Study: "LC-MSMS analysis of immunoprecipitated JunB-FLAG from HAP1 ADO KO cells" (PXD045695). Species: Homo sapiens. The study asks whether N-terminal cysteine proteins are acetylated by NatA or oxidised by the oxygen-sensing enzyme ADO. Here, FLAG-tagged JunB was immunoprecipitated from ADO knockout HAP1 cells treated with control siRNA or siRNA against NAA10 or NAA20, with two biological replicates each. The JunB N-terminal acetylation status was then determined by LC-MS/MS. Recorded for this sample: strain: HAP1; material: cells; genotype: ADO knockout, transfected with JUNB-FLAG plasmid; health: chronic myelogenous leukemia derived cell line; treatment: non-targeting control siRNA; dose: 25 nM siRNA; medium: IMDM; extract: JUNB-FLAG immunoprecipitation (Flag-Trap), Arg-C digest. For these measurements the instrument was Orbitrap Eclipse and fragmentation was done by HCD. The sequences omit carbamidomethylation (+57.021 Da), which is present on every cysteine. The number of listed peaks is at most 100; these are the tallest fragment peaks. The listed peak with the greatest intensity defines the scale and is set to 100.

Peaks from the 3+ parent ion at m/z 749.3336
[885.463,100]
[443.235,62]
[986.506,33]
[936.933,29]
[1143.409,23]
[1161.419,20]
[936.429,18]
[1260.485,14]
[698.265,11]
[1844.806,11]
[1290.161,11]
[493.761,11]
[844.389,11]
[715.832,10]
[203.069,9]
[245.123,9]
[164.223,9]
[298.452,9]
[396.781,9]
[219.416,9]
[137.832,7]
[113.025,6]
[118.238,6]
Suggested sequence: KCMDYSSDSSVTPSGSPWVR (confidence 0.60)
Identified fragments: y8 = 885.463, y8++ = 443.235, y9 = 986.506, y9++ = 493.761, b5 = 698.265, b10 = 1161.419, b11 = 1260.485, b10-H2O = 1143.409